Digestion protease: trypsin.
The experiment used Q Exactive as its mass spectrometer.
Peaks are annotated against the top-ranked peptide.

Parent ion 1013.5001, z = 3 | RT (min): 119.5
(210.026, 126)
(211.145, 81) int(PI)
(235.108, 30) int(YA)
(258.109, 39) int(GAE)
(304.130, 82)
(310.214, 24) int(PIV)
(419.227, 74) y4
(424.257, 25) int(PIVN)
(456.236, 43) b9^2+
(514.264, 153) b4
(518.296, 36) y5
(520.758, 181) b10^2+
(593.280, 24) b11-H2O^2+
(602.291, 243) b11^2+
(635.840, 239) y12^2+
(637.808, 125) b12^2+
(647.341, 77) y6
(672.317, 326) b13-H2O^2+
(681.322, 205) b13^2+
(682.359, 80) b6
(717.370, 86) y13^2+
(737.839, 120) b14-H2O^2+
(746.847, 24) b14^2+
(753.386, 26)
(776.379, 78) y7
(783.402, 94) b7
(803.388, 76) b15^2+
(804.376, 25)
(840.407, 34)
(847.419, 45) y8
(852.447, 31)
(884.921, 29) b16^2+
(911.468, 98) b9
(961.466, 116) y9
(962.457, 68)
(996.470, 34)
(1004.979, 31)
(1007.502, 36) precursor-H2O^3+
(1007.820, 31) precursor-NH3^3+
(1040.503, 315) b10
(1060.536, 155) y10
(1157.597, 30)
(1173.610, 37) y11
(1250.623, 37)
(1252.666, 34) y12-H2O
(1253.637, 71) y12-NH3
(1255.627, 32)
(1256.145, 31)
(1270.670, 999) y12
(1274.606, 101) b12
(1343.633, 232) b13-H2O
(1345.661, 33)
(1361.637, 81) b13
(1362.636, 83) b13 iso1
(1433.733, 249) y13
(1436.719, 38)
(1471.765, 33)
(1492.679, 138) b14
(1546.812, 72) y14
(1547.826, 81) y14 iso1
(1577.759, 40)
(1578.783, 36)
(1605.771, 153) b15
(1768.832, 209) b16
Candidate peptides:
1) RLEDPATGAEYASMLYPIVNAEEVNTGK: 99%
PTMs: none
Monoisotopic mass: 3037.4703 Da
Mass error: +2.7 ppm
Intensity explained: 88%
Precursor neutral mass: 3037.478 Da